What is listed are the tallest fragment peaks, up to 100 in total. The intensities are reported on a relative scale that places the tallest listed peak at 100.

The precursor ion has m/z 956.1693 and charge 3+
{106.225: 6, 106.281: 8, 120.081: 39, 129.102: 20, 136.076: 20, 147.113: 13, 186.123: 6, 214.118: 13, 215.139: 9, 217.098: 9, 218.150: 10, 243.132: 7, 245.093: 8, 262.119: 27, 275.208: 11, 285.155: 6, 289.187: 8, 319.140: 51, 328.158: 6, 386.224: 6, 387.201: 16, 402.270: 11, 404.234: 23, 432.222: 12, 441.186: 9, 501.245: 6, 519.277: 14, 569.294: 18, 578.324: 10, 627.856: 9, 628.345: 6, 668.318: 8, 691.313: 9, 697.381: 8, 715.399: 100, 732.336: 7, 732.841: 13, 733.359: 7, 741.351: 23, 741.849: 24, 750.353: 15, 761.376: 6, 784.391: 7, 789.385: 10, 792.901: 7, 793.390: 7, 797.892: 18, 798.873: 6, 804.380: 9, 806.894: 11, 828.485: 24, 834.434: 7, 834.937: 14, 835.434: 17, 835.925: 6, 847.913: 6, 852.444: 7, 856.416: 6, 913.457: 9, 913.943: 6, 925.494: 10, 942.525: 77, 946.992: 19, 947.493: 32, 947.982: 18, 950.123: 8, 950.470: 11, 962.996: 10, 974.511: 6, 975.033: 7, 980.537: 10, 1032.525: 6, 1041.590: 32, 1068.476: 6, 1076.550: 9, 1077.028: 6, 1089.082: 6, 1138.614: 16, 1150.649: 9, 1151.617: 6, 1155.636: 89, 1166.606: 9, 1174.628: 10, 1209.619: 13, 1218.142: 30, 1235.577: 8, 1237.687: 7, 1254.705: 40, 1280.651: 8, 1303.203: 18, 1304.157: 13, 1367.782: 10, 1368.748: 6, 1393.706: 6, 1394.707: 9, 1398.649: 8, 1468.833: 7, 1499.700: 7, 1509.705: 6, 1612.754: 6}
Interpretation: FNGLSGDIDKSTYTLVNVNLPVDEKK (confidence 0.99)
Modifications: none | Formula: C127H204N32O43 | Precursor mass error: +3.5 ppm | Explained intensity: 67% | Bond coverage: 17 of 25 | Protein match: cysteine desulfurase (Celly_0024, F0RFB7) | Protein positions: 285-310 | Protein's organism: Cellulophaga lytica | Neutral mass: 2865.486 Da
Assigned peaks:
ion	m/z
y6	715.399
y10	1155.636
y8	942.525
b3	319.140
y11	1254.705
imm. F	120.081
y9	1041.590
y22^2+	1218.142
b2	262.119
b14-NH3^2+	741.849
y7	828.485
b14-H2O^2+	741.351
y1-H2O	129.102
imm. Y	136.076
internal-PVDEK	569.294
b15-H2O^2+	797.892
y24^2+	1303.203
y10-NH3	1138.614
b14^2+	750.353
y4	519.277
internal-VN	214.118
y22-NH3^2+	1209.619
y1	147.113
b4	432.222
b15^2+	806.894
y2	275.208
y10^2+	578.324
b18^2+	962.996
y8-NH3	925.494
y12	1367.782
b22^2+	1174.628
internal-TL	215.139
y11^2+	627.856
b7	691.313
b17^2+	913.457
b8	804.380
b20^2+	1076.550
y6-H2O	697.381
b13	1398.649
b12	1235.577
b2-NH3	245.093
b14	1499.700
y11-NH3	1237.687
y13	1468.833
internal-VN-CO	186.123
internal-NGL	285.155
b5-H2O	501.245
b16-NH3^2+	847.913
b16^2+	856.416

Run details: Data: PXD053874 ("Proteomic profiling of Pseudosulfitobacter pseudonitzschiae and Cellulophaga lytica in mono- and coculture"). Organisms in this study: Cellulophaga lytica and Pseudosulfitobacter pseudonitzschiae. Sample details: material: cells from agar colonies; medium: RMAR agar (1.2% agar). Protein digestion was performed with trypsin. Fragmentation was carried out by HCD, with Orbitrap Exploris 480 as the instrument.